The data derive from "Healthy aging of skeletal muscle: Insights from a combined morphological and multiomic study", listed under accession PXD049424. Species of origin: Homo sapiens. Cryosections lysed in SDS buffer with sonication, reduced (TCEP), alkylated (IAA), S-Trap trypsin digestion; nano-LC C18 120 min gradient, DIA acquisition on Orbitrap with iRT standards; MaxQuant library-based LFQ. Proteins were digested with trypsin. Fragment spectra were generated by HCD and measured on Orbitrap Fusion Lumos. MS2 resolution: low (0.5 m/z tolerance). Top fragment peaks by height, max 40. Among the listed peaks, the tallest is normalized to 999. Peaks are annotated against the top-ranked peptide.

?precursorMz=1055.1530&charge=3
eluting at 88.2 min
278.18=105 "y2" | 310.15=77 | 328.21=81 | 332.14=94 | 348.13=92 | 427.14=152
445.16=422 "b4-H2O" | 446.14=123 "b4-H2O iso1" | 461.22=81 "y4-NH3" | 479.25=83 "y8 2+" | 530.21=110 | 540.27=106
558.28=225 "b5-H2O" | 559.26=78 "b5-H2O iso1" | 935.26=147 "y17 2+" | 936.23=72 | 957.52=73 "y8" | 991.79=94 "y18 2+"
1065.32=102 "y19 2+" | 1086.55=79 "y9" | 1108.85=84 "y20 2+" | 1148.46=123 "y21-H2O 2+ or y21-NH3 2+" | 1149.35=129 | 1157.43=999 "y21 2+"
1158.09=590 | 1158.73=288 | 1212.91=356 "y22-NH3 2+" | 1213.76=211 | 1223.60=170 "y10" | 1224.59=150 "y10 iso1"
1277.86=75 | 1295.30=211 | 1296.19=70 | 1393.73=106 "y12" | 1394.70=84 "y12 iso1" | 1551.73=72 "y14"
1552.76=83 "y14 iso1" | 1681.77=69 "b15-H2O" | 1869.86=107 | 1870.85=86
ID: C[+31.9898]PETLFQPSFIGMESAGIHETTYNSIMK
Match confidence: 35%